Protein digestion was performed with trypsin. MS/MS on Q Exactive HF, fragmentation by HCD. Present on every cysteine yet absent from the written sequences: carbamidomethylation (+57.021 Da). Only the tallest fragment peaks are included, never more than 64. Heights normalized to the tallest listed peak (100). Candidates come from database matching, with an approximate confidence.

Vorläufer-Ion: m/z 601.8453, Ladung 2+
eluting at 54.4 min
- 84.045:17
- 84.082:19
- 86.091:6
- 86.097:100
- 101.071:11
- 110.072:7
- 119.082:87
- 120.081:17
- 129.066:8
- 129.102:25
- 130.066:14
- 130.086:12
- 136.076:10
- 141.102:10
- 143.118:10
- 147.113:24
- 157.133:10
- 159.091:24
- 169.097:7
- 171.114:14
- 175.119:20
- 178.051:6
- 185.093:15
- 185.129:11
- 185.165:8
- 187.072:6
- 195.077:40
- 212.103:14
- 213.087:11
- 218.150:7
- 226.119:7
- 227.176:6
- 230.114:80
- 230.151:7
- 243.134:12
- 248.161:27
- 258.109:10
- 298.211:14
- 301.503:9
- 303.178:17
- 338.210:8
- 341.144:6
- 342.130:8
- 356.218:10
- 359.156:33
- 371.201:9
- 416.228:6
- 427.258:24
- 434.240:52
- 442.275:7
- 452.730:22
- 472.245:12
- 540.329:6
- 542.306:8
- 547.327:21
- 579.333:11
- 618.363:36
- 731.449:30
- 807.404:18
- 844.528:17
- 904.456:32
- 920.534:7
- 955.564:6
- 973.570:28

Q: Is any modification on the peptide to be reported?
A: Nope.

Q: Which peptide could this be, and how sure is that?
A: TQELIAIWTK, probability 99%

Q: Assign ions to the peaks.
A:
86.10,immonium L/I
230.11,b_2+
434.24,y_3+
618.36,y_5+
359.16,b_3+
731.45,y_6+
973.57,y_8+
248.16,y_2+
129.10,y_1-H2O+
159.09,immonium W
147.11,y_1+
427.26,internal ELIA
547.33,y_4+
84.08,immonium K-NH3
84.05,immonium E-H2O
844.53,y_7+
212.10,b_2-H2O+
298.21,internal LIA
130.09,y_1-NH3+
243.13,internal EL
472.25,b_4+
213.09,b_2-NH3+
185.13,internal IA
101.07,immonium Q
258.11,internal QE
356.22,internal ELI
157.13,internal IA-CO
342.13,b_3-NH3+
338.21,internal ELI-H2O
542.31,y_9-H2O++
230.15,y_2-H2O+
416.23,y_3-H2O+
227.18,internal LI
955.56,y_8-H2O+
341.14,b_3-H2O+

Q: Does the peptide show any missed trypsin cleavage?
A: No site was missed.